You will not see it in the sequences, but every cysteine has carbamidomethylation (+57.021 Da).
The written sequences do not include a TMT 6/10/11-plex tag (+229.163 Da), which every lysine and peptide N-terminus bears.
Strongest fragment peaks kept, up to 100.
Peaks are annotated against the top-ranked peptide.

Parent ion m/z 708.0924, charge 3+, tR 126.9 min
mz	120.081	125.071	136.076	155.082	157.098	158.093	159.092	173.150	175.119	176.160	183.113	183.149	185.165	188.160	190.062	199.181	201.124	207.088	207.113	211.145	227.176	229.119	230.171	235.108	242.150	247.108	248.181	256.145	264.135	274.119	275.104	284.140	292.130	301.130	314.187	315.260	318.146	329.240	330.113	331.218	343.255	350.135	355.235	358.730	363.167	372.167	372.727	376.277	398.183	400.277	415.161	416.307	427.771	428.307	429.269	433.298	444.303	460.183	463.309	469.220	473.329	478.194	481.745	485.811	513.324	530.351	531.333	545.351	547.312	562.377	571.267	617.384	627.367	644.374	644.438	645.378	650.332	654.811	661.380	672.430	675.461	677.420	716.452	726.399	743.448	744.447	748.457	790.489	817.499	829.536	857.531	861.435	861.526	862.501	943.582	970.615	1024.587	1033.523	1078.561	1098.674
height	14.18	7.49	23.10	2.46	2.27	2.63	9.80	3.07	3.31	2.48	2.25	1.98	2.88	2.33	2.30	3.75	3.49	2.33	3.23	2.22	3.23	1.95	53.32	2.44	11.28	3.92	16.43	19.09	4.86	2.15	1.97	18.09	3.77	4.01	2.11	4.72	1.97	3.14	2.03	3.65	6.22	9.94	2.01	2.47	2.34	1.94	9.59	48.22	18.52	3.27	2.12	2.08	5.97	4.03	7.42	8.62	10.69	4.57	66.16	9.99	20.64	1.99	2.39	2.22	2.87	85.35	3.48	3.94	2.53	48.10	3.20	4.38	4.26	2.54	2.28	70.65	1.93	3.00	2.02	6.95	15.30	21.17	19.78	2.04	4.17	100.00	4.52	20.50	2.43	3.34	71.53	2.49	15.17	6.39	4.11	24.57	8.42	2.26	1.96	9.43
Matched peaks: 376.28: y1 +K; 463.31: y2 +S; 562.38: y3 +V; 675.46: y4 +I; 790.49: y5 +D; 861.53: y6 +A; 1024.59: y7 +Y; 331.22: b1 +T; 444.30: b2 +I; 531.33: b3 +S; 645.38: b4 +N; 744.45: b5 +V; 857.53: b6 +L; 970.62: b7 +L; 1098.67: b8 +Q; 545.35: y3-NH3; 513.32: b3-H2O; 627.37: b4-H2O; 416.31: a2; 617.38: a4; 716.45: a5; 829.54: a6; 183.11: internal IS-H2O; 199.18: internal LL-CO; 201.12: internal IS; 207.11: internal YA-CO; 227.18: internal LL; 229.12: internal DI; 235.11: internal YA; 242.15: internal LQ; 264.14: internal QY-CO; 292.13: internal QY; 350.14: internal YAD; 355.24: internal LLQ; 363.17: internal QYA; 478.19: internal QYAD; 136.08: imm(Y); 230.17: whole tag
Best hit: TISNVLLQYADIVSK, near certain
Modifications: only the fixed ones; Chemical formula: C91[13C]8H166N20[15N]2O28; Calculated monoisotopic mass: 2121.2451 Da; From protein: Protein unc-13 homolog A (Unc13a, Q4KUS2)

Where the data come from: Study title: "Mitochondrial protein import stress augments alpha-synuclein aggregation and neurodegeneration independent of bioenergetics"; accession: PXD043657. Taxonomy: Mus musculus. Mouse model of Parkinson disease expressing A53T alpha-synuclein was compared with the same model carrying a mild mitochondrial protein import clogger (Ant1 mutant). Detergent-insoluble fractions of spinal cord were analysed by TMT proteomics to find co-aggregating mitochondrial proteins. Recorded for this sample: material: spinal cord, Triton X-100 insoluble fraction; extract: 0.5% Triton X-100 insoluble fraction. The peptides result from digestion with trypsin. The instrument was Orbitrap Fusion Lumos.